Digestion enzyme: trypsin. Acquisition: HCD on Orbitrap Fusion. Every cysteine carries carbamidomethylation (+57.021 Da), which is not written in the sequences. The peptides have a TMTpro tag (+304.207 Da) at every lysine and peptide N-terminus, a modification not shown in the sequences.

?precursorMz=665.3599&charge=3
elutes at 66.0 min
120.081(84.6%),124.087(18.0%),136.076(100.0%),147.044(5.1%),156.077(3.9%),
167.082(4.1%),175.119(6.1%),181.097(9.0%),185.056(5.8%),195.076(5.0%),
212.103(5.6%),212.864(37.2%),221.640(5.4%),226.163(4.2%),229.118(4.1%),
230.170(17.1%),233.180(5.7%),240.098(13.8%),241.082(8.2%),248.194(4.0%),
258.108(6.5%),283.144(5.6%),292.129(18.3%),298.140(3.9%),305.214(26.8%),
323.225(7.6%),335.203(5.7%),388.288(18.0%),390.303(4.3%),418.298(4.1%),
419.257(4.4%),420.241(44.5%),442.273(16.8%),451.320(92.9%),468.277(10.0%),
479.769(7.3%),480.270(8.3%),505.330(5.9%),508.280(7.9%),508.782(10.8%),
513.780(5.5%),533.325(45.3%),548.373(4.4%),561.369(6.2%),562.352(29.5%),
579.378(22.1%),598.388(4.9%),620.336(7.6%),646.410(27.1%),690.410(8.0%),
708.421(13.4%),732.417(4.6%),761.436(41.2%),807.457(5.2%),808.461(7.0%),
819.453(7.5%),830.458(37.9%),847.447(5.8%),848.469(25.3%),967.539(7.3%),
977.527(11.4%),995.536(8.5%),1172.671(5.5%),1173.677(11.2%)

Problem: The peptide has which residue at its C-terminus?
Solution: Lysine, written K.

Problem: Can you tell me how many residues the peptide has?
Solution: The peptide is 11 residues long.

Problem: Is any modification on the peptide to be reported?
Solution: No modifications to list.

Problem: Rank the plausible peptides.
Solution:
1. DIIDSFYQEQK, probability 99%

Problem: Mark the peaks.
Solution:
ion	m/z
imm F	120.081
imm Y	136.076
y1^2	226.163
internal ID	229.118
internal QE-H2O	240.098
internal QE	258.108
internal YQ	292.129
cleaved tag	305.214
b1	420.241
y1	451.320
a2	505.330
b2	533.325
y2-H2O	561.369
y2-NH3	562.352
y2	579.378
b3	646.410
y3-H2O	690.410
y3	708.421
b4	761.436
y4-NH3	819.453
b5-H2O	830.458
b5	848.469
a6	967.539
b6-H2O	977.527
b6	995.536

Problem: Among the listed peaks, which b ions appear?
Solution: b1, b2, b3, b4, b5 and b6.

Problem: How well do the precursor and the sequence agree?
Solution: The calculated m/z equals 665.3624; accordingly, the error equals -3.7 ppm.

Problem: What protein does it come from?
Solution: Long-chain-fatty-acid--CoA ligase ACSBG1 (Acsbg1, Q924N5), residues 710 to 720.